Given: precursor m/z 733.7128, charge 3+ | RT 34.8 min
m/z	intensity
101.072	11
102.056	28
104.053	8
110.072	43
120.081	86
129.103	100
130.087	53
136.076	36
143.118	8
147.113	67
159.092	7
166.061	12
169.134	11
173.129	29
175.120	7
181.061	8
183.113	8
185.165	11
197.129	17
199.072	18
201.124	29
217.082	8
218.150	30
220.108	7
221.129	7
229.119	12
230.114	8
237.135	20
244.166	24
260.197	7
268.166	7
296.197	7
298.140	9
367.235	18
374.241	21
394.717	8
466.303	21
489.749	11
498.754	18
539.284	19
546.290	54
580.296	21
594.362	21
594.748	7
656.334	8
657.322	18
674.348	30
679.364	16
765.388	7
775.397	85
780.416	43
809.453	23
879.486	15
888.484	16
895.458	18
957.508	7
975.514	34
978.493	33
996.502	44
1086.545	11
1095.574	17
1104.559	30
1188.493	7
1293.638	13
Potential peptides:
1. VPVAVQGEDTVQ[Deamidated]SLTQGDGVAK (highly likely)
2. VPVAVQGEDTVQSLTQGDGVAK picked at isotope +1 (less likely)
A deamidated peptide is hard to tell from a heavier isotope of the unmodified one.
Molecular formula: C93H155N25O36
Error: +4.5 ppm
Bond coverage: 16 of 21
Source protein: Complement C3 (C3, P01024)
Species: Homo sapiens
Order taken from the database: V1-P2, G7-D9, G17-D18, G19-V20
Assigned peaks, taking the likeliest candidate:
- 101.072: imm(Q)
- 102.056: imm(E)
- 129.103: y1-H2O+
- 130.087: y1-NH3+
- 147.113: y1+
- 169.134: a2+
- 197.129: b2+
- 199.072: internal DT-H2O
- 201.124: y2-NH3+
- 217.082: internal DT
- 218.150: y2+
- 229.119: internal VQ[Deamidated]
- 230.114: internal TQ
- 268.166: internal PVA
- 296.197: b3+
- 367.235: b4+
- 374.241: y4+
- 466.303: b5+
- 546.290: y6+
- 594.362: b6+
- 656.334: y7-H2O+
- 657.322: y7-NH3+
- 674.348: y7+
- 775.397: y8+
- 888.484: y9+
- 895.458: b9+
- 957.508: y10-H2O+
- 975.514: y10+
- 978.493: b10-H2O+
- 996.502: b10+
- 1086.545: y11-H2O+
- 1095.574: b11+
- 1104.559: y11+
- 1293.638: b13-H2O+

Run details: The biological material was derived from Homo sapiens. Sample details: material: blood plasma; clinical group: obesity; extract: undepleted plasma digest. The enzyme used for digestion was trypsin. The spectra were recorded with HCD fragmentation.